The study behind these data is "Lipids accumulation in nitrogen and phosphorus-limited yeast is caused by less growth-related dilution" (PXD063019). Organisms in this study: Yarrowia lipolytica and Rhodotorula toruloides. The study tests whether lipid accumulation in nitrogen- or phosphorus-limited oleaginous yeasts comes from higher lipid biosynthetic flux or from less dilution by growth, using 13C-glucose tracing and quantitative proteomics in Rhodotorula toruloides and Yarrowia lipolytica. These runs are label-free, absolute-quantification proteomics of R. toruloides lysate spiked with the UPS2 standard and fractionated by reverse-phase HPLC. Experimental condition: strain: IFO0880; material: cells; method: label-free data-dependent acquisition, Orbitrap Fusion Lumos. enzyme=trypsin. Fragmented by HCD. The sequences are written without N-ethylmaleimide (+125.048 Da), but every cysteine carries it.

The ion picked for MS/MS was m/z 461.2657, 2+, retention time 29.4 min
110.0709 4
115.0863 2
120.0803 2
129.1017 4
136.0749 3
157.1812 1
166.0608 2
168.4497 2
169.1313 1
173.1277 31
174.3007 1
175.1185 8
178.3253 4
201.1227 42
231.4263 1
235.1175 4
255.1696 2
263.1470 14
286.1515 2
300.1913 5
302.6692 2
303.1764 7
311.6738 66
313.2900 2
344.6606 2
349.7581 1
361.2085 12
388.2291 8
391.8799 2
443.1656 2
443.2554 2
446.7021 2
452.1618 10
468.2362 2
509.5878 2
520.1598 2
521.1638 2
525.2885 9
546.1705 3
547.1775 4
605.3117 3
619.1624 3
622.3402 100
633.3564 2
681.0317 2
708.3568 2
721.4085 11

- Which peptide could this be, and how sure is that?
    SLVPHVNR: almost certain

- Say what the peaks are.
  175.1185 y1, 388.2291 y3, 525.2885 y4, 263.1470 y4++, 622.3402 y5, 311.6738 y5++, 721.4085 y6, 361.2085 y6++, 201.1227 b2, 300.1913 b3, 605.3117 y5-NH3, 173.1277 a2, 235.1175 int. PH, 110.0709 H immonium

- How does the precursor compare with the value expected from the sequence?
  Expected m/z 461.2669; deviation -2.5 ppm.

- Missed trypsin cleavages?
  No missed cleavages.

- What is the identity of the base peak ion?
  Peak at m/z 622.3402, assigned y5: the last 5 residues (PHVNR), charge 1+.